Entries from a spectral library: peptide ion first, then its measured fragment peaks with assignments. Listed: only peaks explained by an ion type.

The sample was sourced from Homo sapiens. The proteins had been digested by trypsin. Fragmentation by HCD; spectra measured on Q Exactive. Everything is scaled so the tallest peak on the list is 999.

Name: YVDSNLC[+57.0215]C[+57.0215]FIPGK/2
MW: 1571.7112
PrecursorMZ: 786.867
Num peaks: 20
120.082 312 imm F
129.103 153 y1-H2O
130.087 68 y1-NH3
136.076 633 imm Y
147.113 164 y1
155.082 37 internal-PG
186.124 38 y2-H2O
204.135 186 y2
235.145 471 a2
263.140 112 b2
283.178 42 y3-H2O
301.188 999 y3
321.070 32 internal-C[+57.0215]C[+57.0215]
378.167 59 b3
414.272 57 y4
421.191 31 internal-C[+57.0215]FI
468.138 79 internal-C[+57.0215]C[+57.0215]F
581.222 58 internal-LC[+57.0215]C[+57.0215]F
721.380 35 y6
1310.591 83 y11
Match probability: 99%

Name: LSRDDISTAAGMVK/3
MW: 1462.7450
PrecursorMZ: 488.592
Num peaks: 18
129.103 734 y1-H2O
130.087 448 y1-NH3
147.113 860 y1
173.129 122 a2
201.124 218 b2
246.182 236 y2
260.106 110 internal-AGM
294.143 221 b5^2
434.246 247 y4
474.195 200 internal-SRDD
505.282 422 y5
576.320 366 y6
587.280 999 b5
677.368 252 y7
700.365 305 b6
764.400 169 y8
769.386 135 b7-H2O
787.398 102 b7
Match probability: 99%

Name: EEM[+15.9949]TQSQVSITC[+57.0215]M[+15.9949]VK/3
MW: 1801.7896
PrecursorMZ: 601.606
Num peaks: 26
129.103 247 y1-H2O
130.087 138 y1-NH3
147.113 234 y1
173.129 565 internal-SI-CO
198.088 246 internal-QS-H2O
201.124 394 internal-SI
216.099 446 internal-QS
241.082 169 b2-H2O
259.094 136 b2
388.119 547 b3-H2O
393.218 157 y3
406.127 147 b3
489.167 238 b4-H2O
489.251 158 y4-CH4SO
553.248 308 y4
590.300 431 y5-CH4SO
617.224 223 b5-H2O
635.237 183 b5
654.298 999 y5
703.388 195 y6-CH4SO
704.262 206 b6-H2O
767.382 357 y6
790.416 608 y7-CH4SO
854.415 923 y7
889.484 184 y8-CH4SO
953.479 275 y8
Match probability: 99%

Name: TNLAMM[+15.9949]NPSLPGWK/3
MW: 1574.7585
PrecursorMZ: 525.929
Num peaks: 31
129.103 162 y1-H2O
130.087 67 y1-NH3
147.113 116 y1
159.092 199 imm W
167.082 57 internal-PS-H2O
185.092 59 internal-PS
198.088 65 b2-H2O
199.072 72 b2-NH3
200.140 60 internal-NL-CO
216.099 551 b2
228.135 54 internal-NL
244.138 73 y4^2
262.086 75 internal-M[+15.9949]N
279.083 54 internal-MM[+15.9949]
329.183 169 b3
333.193 109 y2
341.162 140 internal-PGW
355.199 117 internal-SLPG
383.193 84 b4-NH3
390.214 97 y3
392.722 182 y7^2
393.128 60 internal-MM[+15.9949]N
400.220 150 b4
487.268 999 y4
514.238 62 b5-NH3
531.261 101 b5
600.353 154 y5
687.384 176 y6
766.426 51 y7-H2O
784.438 427 y7
898.486 56 y8
Match probability: 90%
Other possibilities: TNLAM[+15.9949]MNPSLPGWK (10%)

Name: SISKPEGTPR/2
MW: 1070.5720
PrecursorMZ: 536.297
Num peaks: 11
173.129 423 a2
175.120 180 y1
201.124 159 b2
272.173 63 y2
328.672 112 y6^2
392.721 76 y7^2
430.244 83 y4
436.238 94 y8^2
656.340 999 y6
784.436 54 y7
871.468 273 y8
Match probability: 99%